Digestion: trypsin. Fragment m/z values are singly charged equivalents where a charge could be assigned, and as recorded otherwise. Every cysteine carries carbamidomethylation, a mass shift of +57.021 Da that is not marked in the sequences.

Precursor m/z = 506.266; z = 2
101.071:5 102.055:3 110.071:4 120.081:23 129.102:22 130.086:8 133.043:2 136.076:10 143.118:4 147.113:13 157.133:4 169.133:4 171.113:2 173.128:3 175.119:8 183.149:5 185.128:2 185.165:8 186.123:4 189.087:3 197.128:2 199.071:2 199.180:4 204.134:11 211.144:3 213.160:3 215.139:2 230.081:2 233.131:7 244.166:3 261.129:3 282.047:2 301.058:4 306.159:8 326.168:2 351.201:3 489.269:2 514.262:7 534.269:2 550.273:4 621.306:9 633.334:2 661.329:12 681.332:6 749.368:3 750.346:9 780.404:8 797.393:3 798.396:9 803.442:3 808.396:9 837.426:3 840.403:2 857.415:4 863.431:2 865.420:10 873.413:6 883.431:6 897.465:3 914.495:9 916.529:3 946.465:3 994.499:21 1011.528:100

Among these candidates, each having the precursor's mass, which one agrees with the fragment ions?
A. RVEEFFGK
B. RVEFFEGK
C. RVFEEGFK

Choose A, RVEEFFGK. Ion types: b and y; matched: 7 for A, 4 for B and 4 for C.

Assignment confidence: 98%
Identified fragments:
  102.055 imm. E
  120.081 imm. F
  129.102 y1-H2O
  130.086 y1-NH3
  147.113 y1
  186.123 y2-H2O
  204.134 y2
  351.201 y3
  514.262 b4
  633.334 a5
  661.329 b5
  780.404 a6
  808.396 b6
  837.426 a7
  865.420 b7
  1011.528 parent